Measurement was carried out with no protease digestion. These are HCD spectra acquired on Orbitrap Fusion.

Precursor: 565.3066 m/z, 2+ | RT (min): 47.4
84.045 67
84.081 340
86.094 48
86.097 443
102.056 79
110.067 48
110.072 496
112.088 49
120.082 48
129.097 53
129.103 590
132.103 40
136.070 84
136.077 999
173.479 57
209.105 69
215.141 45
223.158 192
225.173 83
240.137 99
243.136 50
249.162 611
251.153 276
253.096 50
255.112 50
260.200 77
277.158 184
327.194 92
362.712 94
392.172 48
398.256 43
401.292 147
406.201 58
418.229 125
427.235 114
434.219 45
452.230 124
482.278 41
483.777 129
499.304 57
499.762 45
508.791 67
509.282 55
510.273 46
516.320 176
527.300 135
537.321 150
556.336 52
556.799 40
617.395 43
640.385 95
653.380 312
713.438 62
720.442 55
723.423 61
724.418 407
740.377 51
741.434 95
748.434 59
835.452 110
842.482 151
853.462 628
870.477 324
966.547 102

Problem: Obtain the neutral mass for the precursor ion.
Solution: The neutral mass is 1128.599 Da, from (m/z − 1.00728) × 2.

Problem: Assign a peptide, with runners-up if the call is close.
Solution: {"YLEAHDRLL": "near certain"}

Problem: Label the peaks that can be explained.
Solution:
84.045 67 imm E-H2O
84.081 340 ?
86.094 48 ?
86.097 443 imm L/I
102.056 79 imm E
110.067 48 ?
110.072 496 imm H
112.088 49 imm R-NH3
120.082 48 ?
129.097 53 ?
129.103 590 ?
132.103 40 y1
136.070 84 ?
136.077 999 imm Y
173.479 57 ?
209.105 69 internal AH
215.141 45 internal LE-CO
223.158 192 ?
225.173 83 ?
240.137 99 ?
243.136 50 internal LE
249.162 611 a2
251.153 276 ?
253.096 50 internal HD
255.112 50 ?
260.200 77 ?
277.158 184 b2
327.194 92 y5++
362.712 94 y6++
392.172 48 ?
398.256 43 ?
401.292 147 y3
406.201 58 b3
418.229 125 y7-H2O++
427.235 114 y7++
434.219 45 ?
452.230 124 ?
482.278 41 ?
483.777 129 y8++
499.304 57 ?
499.762 45 b8++
508.791 67 ?
509.282 55 ?
510.273 46 ?
516.320 176 y4
527.300 135 ?
537.321 150 ?
556.336 52 ?
556.799 40 precursor-NH3++
617.395 43 ?
640.385 95 ?
653.380 312 y5
713.438 62 ?
720.442 55 ?
723.423 61 ?
724.418 407 y6
740.377 51 ?
741.434 95 ?
748.434 59 ?
835.452 110 y7-H2O
842.482 151 ?
853.462 628 y7
870.477 324 ?
966.547 102 y8
Likely co-fragmented peptide: RLQELTEKL [z=2] - 260.200 is y2, 398.256 is b3, 527.300 is b4, 640.385 is b5, 741.434 is b6, 870.477 is b7